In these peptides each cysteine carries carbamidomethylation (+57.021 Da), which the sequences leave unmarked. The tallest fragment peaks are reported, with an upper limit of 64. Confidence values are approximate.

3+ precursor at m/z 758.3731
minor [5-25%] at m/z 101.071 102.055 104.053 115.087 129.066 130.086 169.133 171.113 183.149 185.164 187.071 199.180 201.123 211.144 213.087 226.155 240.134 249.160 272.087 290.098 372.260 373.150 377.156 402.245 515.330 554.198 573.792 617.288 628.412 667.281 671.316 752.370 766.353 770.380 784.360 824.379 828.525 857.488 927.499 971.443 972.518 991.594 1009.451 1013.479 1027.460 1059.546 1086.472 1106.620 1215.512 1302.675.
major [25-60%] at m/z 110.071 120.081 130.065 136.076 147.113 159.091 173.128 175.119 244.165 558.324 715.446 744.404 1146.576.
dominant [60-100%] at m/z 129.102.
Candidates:
  TVTVNTEQKVSDFYDIEER (highly likely)
PTMs: none
Precursor mass error: +5.1 ppm
Bonds covered: 5 of 18
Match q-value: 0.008
Measured neutral mass: 2272.097 Da
Stretches of unproven order: T1-V2, T3-S11, Y14-E18
Fragment matches: immonium Q at 101.071, immonium E at 102.055, immonium F at 120.081, immonium Y at 136.076, a2+ at 173.128, y1+ at 175.119, b2+ at 201.123, parent-H2O+++ at 752.370, y6+ at 824.379, y7+ at 971.443, y8+ at 1086.472

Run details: Digested with trypsin. The instrument was Q Exactive HF-X.